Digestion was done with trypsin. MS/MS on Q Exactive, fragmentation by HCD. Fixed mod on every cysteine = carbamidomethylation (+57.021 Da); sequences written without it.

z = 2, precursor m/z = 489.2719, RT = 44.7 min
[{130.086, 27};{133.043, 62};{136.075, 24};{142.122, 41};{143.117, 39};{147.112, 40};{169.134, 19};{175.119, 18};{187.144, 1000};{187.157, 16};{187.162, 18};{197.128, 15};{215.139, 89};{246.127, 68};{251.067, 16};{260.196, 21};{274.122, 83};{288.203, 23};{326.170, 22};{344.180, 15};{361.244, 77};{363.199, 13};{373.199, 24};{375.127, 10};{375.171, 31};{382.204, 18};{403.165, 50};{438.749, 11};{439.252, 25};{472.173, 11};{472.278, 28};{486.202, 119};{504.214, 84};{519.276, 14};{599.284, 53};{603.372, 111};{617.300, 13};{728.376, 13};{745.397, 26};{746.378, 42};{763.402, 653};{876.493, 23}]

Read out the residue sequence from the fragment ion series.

The uncharged mass of the precursor at m/z 489.2719 (2+) is 976.529 Da.

Starting from water plus a proton (19.018), the y series reads from the C-terminus:
y1 147.112: +128.094 = K
y2 260.196: +113.084 = L/I
y3 361.244: +101.048 = T
y5 603.372: +242.128 = a gap (could be E + L/I, or K + N, in either order)
y6 763.402: +160.030 = C(+57.02)
y7 876.493: +113.091 = L/I
The last y ion falls 101.04 short of MH+, which corresponds to T

The b series goes from the N-terminus, and its starting value is a proton (1.007):
b2 215.139: +214.132 = a gap (could be L/I + T, in either order)
b3 375.171: +160.032 = C(+57.02)
b5 617.300: +242.129 = a gap (could be E + L/I, or K + N, in either order)
MH+ - H2O - last b ion: 342.23 = a stretch of undetermined residues

These singly charged ions give only part of the sequence: TLC[242.129]TLK. Leu and Ile weigh the same, so both are written L.

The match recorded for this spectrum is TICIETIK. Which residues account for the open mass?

The gap of 242.129 is IE, calculated 242.127.
Total: 976.526 Da calculated, 976.529 Da from the precursor.

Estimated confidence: 0.99
Peak identities:
130.086 → y1-NH3
133.043 → immonium C(cam)
147.112 → y1
187.144 → a2
197.128 → b2-H2O
215.139 → b2
246.127 → int IC-CO
260.196 → y2
274.122 → int IC
326.170 → int IET-H2O
344.180 → int IET
361.244 → y3
373.199 → y6-H2O 2+
375.171 → b3
382.204 → y6 2+
403.165 → int CIE
438.749 → y7 2+
472.278 → y4-H2O
504.214 → int CIET
599.284 → b5-H2O
603.372 → y5
617.300 → b5
745.397 → y6-H2O
746.378 → y6-NH3
763.402 → y6
876.493 → y7